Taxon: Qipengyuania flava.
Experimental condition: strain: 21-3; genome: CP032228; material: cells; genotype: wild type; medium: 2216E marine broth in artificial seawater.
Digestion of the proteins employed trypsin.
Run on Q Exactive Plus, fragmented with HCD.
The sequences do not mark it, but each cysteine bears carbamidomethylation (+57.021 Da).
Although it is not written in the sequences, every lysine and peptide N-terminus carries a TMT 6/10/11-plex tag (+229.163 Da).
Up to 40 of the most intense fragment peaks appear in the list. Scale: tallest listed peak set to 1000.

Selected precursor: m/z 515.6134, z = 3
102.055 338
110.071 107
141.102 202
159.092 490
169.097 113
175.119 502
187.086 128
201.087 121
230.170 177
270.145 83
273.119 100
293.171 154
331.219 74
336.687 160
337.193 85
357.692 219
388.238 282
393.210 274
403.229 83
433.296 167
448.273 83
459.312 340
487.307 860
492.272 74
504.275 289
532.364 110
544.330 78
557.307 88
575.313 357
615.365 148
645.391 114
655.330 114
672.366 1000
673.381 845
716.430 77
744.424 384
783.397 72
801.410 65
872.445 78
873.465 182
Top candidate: TGVWAEPATLDR (confidence 0.99)
Mods: only the fixed ones | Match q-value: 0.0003 | Observed mass: 1543.818 Da | Order not fixed by the main ion series: L10-D11
Fragment ions:
  175.119 y(1)+
  403.229 y(3)+
  504.275 y(4)+
  575.313 y(5)+
  672.366 y(6)+
  336.687 y(6)++
  801.410 y(7)+
  872.445 y(8)+
  331.219 b(1)+
  388.238 b(2)+
  487.307 b(3)+
  673.381 b(4)+
  744.424 b(5)+
  873.465 b(6)+
  273.119 y(2)-NH3+
  557.307 y(5)-H2O+
  783.397 y(7)-H2O+
  459.312 a(3)+
  645.391 a(4)+
  716.430 a(5)+
  141.102 internal PA-CO
  169.097 internal PA
  201.087 internal AE
  270.145 internal PAT
  102.055 immonium E
  159.092 immonium W
  230.170 cleaved tag